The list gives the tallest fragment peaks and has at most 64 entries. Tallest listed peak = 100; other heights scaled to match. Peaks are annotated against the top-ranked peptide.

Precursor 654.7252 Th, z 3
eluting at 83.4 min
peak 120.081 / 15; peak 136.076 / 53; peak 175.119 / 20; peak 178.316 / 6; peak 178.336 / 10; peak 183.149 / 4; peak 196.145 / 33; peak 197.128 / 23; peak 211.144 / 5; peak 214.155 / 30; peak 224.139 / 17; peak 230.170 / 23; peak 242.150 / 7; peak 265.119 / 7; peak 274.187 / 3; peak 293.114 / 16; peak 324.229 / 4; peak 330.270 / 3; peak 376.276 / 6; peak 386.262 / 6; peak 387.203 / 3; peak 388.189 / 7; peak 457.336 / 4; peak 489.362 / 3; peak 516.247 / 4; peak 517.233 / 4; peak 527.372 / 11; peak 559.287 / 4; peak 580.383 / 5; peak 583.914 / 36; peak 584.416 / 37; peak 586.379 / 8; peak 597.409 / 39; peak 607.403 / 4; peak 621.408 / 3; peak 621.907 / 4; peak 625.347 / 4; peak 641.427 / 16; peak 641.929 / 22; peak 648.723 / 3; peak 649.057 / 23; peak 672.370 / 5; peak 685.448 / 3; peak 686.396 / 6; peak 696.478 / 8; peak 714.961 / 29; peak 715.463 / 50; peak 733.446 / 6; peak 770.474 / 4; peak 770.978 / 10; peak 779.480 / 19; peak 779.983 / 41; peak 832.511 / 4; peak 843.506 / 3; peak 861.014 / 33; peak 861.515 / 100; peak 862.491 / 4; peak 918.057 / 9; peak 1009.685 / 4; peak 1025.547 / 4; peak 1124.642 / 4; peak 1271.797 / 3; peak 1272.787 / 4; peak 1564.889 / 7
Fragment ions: imm Y = 136.076, y_5 = 597.409, y_8++ iso1 = 584.416, y_8++ = 583.914, y_12++ = 861.014, a_2 = 214.155, y_10++ = 714.961, parent-NH3+++ = 649.057, whole tag = 230.170, internal VP = 197.128, y_9++ iso1 = 641.929, y_1 = 175.119, y_11++ = 779.480, b_2-H2O = 224.139, y_9++ = 641.427, internal YE = 293.114, imm F = 120.081, y_7++ = 527.372, y_6 = 696.478, internal DIK[TMT6plex] = 586.379, b_3-NH3 = 388.189, b_2 = 242.150, internal YE-CO = 265.119, internal FDIK[TMT6plex] = 733.446, internal PL = 211.144, y_5-NH3 = 580.383, y_11-H2O++ = 770.474, internal PL-CO = 183.149, internal PLL = 324.229, b_4-NH3 = 517.233, internal K[TMT6plex]V = 457.336, b_4-H2O = 516.247, b_3-H2O = 387.203, internal DIK[TMT6plex]V = 685.448, y_2 = 274.187, parent-H2O+++ = 648.723
Best candidate: QLYEFDIK[TMT6plex]VPLLVR [confident, 99%]
Elemental formula: C91[13C]4H153N20[15N]O23
Error: -0.8 ppm
Explained intensity: 62%
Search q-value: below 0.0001
Protein match: N-acetylglucosamine-6-sulfatase (GNS, P15586)
Location: 342-355
Observed mass: 1961.154 Da
Order taken from the database: Q1-L2, P10-L12

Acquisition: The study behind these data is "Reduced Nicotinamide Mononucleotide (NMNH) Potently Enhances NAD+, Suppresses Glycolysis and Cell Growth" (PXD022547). Sample source (organism): Homo sapiens. The sample: material: cultured cells. Digestion: trypsin. Fragmentation was carried out by HCD, with Orbitrap Fusion Lumos as the instrument.